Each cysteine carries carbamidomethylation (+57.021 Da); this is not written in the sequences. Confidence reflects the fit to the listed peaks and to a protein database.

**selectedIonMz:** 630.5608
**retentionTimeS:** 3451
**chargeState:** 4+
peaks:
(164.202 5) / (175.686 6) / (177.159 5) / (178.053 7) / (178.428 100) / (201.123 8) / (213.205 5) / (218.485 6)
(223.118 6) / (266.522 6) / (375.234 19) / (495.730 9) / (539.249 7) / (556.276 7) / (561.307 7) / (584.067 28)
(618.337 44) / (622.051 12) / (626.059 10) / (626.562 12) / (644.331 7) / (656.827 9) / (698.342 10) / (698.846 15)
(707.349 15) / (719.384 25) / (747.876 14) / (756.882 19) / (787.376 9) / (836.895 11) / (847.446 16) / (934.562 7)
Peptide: VEVKHQNQWYTVCQTGWSLR
How sure: probable
Precursor mass error: -1.4 ppm
Matched intensity: 50%
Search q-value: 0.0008
From protein: CD5 antigen-like (CD5L, O43866)
Protein positions: 151-170
Taxon: Homo sapiens
Neutral mass: 2518.214 Da
Fragment annotation: 375.234 -> y3 | 561.307 -> y4 | 618.337 -> y5 | 719.384 -> y6 | 847.446 -> y7 | 656.827 -> b10++ | 707.349 -> b11++ | 756.882 -> b12++ | 836.895 -> b13++ | 495.730 -> y8-NH3++ | 698.342 -> b11-H2O++ | 698.846 -> b11-NH3++ | 747.876 -> b12-H2O++ | 201.123 -> a2 | 626.059 -> prec-H2O++++

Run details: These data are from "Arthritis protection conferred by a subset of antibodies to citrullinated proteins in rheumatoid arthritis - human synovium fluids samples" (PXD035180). Sample species: Homo sapiens. Sample conditions: material: synovial fluid, immunoprecipitated; clinical group: rheumatoid arthritis. The proteins were cleaved with trypsin. Fragmentation by HCD; spectra measured on Orbitrap Fusion Lumos.